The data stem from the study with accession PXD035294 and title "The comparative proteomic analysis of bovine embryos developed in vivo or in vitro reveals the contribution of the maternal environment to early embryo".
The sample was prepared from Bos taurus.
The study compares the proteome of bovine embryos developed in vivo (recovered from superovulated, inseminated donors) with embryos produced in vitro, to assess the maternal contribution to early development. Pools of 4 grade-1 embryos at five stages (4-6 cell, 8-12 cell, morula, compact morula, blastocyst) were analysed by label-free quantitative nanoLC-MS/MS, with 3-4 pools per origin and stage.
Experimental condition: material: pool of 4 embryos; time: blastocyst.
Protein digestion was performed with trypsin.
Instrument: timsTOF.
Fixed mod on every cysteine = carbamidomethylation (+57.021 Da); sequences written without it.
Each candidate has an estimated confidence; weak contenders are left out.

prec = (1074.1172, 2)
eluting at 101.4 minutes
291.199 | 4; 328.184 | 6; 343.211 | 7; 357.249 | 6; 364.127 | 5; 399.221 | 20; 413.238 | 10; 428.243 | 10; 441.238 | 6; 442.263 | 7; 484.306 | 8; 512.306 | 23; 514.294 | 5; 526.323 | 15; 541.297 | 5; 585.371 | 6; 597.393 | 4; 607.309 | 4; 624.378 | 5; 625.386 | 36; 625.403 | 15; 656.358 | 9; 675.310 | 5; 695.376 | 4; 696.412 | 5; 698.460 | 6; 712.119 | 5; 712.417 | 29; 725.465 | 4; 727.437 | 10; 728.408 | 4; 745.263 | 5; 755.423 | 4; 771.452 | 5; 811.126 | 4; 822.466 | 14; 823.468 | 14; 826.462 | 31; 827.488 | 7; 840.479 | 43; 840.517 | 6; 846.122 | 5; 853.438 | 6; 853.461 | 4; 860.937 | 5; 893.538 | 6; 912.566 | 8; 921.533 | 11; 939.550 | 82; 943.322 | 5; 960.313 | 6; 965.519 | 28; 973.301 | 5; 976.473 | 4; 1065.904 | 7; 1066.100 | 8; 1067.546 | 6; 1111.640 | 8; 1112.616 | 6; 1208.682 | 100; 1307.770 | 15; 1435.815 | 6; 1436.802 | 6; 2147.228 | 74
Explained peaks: 357.249: y3; 727.437: y6; 840.517: y7; 1111.640: y10; 1208.682: y11; 1307.770: y12; 1435.815: y13; 399.221: b4; 512.306: b5; 625.386: b6; 712.417: b7; 840.479: b8; 939.550: b9; 893.538: y8-18; 822.466: b8-18; 823.468: b8-17; 921.533: b9-18; 597.393: a6; 2147.228: precursor; 328.184: int. LVD; 442.263: int. ILSQ
Ranking:
  ALVDILSQVPEAALQEILPK, almost certain
Modified residues: none; Theoretical neutral mass: 2146.2249 Da; Share of listed intensity explained: 62%; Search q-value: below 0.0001; Organism: Bos taurus; Measured neutral mass: 2146.220 Da; Stretches of unproven order: A1-D4, E11-A13, Q15-I17, L18-K20